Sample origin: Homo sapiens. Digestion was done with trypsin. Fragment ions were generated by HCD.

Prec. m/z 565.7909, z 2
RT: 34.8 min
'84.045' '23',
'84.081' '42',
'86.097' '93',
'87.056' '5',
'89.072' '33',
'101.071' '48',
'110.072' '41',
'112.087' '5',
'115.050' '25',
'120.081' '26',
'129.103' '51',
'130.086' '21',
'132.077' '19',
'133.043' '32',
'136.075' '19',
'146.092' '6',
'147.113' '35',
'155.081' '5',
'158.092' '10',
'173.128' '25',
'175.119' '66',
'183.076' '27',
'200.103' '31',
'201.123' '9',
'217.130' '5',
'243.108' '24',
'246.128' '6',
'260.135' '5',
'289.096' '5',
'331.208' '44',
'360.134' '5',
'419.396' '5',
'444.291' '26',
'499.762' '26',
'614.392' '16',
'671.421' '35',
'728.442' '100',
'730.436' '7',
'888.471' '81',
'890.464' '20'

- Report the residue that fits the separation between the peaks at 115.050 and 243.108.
  Gap of 128.058 observed, consistent with residue mass 128.059 for glutamine (Q).

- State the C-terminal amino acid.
  R = arginine.

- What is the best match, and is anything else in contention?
  1) [Carbamyl]-AQC[Carbamidomethyl]GGGLLGVR 0.99

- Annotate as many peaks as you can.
  Imm-Q-NH3 at 84.05, Imm-L/I at 86.10, a1 at 87.06, Imm-Q at 101.07, Imm-R-NH3 at 112.09, b1 at 115.05, Imm-C(cam) at 133.04, y1-NH3 at 158.09, y1 at 175.12, b2 at 243.11, int(QC[Carbamidomethyl]) at 289.10, y3 at 331.21, y4 at 444.29, y6 at 614.39, y7 at 671.42, y8 at 728.44, y9 at 888.47